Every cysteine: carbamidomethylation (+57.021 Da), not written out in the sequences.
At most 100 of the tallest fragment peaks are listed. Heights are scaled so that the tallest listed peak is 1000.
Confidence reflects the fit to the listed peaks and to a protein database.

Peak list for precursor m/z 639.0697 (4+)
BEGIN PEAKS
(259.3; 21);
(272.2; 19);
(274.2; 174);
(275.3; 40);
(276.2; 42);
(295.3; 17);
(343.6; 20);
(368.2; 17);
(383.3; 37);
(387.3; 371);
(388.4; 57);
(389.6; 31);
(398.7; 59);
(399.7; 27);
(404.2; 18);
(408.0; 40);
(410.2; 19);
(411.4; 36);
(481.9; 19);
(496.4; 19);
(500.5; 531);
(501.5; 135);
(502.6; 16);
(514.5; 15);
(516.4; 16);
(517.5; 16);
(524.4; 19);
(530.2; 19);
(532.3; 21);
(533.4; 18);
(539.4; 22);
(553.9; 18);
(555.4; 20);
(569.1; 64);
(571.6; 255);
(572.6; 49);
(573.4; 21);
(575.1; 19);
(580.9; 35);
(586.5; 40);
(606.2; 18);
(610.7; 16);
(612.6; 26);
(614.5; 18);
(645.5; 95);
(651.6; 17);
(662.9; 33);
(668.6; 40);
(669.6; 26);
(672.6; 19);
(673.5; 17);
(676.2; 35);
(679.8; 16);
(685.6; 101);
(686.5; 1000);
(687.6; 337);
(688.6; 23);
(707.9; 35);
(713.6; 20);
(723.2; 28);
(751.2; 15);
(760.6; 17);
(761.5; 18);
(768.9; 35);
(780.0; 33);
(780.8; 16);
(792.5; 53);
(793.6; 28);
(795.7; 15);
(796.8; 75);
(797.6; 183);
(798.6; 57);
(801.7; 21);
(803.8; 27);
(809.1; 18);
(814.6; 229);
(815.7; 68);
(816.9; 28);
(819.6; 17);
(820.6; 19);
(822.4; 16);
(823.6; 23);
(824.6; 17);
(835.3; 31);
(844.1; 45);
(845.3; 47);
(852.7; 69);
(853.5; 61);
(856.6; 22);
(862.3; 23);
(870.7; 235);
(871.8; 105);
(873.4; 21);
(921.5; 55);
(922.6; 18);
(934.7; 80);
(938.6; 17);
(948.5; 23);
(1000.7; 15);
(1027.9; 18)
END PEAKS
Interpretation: KNCELFEKHGEYGFQN[Deamidated]ALIVR
Confidence: tentative, 40%
Other contenders: KNCELFEKHGEYGFQ[Deamidated]NALIVR (speculative, 35%); KN[Deamidated]CELFEKHGEYGFQNALIVR (speculative, 5%)
The peaks do not settle the modification site.
Precursor neutral mass: 2552.250 Da
Peak annotations, taking the likeliest candidate: [(686.5, "y(6)"), (500.5, "y(4)"), (387.3, "y(3)"), (687.6, "y(6) isotope"), (571.6, "y(5)"), (870.7, "b(14)++"), (814.6, "y(7)"), (274.2, "y(2)"), (501.5, "y(4) isotope"), (685.6, "b(17)+++"), (645.5, "b(5)"), (934.7, "b(15)++"), (815.7, "y(7) isotope"), (388.4, "y(3) isotope"), (921.5, "b(7)"), (792.5, "b(6)"), (572.6, "y(5) isotope"), (793.6, "b(6) isotope"), (532.3, "b(4)"), (922.6, "b(7) isotope")]

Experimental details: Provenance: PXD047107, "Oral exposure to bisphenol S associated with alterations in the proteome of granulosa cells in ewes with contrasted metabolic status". The sample under study is from Ovis aries. Experimental condition: strain: Ile-de-France; material: granulosa cells from preovulatory follicles; fraction: gel band 2. Digestion enzyme: trypsin. Instrument used: LTQ Orbitrap Velos. MS2 resolution: low (0.5 m/z tolerance).